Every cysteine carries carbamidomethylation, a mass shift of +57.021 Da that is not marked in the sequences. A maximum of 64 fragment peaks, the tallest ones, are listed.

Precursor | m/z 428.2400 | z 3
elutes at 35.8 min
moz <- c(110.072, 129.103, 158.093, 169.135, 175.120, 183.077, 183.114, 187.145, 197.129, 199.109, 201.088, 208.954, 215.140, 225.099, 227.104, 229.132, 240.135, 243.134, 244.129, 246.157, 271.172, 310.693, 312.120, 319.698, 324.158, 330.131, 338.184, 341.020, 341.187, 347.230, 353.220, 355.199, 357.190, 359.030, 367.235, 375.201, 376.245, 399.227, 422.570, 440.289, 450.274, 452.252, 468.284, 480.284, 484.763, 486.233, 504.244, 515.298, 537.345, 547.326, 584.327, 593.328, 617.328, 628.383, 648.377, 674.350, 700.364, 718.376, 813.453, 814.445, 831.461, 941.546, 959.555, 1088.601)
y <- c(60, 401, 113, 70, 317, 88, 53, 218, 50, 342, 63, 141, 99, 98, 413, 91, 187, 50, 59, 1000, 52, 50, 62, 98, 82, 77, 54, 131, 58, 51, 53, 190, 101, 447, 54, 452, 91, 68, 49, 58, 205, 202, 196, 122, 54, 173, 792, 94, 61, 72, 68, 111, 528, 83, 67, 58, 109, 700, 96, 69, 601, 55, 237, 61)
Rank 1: PPEKLTLEEAR
Assignment confidence: 0.99
Mods: none | Theoretical neutral mass: 1281.6929 Da | Precursor error: +4.1 ppm | Explained intensity: 73% | Protein: Brevican core protein (BCAN, Q96GW7) | Location: 264-274 | Observed mass: 1281.698 Da | Order not shown by the fragments: none
Fragment matches: 175.120 (y1); 246.157 (y2); 375.201 (y3); 504.244 (y4); 617.328 (y5); 718.376 (y6); 831.461 (y7); 959.555 (y8); 480.284 (y8++); 1088.601 (y9); 593.328 (y10++); 324.158 (b3); 452.252 (b4); 158.093 (y1-NH3); 229.132 (y2-NH3); 357.190 (y3-H2O); 486.233 (y4-H2O); 700.364 (y6-H2O); 813.453 (y7-H2O); 941.546 (y8-H2O); 584.327 (y10-H2O++); 547.326 (b5-H2O); 648.377 (b6-H2O); 183.077 (internal-EA-H2O); 187.145 (internal-LT-CO); 197.129 (internal-LT-H2O); 199.109 (internal-PE-CO); 201.088 (internal-EA); 215.140 (internal-LT); 227.104 (internal-PE); 243.134 (internal-LE); 312.120 (internal-EEA-H2O); 330.131 (internal-EEA); 355.199 (internal-PEK); 468.284 (internal-PEKL)

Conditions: In terms of species, the sample is from Homo sapiens. Fragmentation | HCD.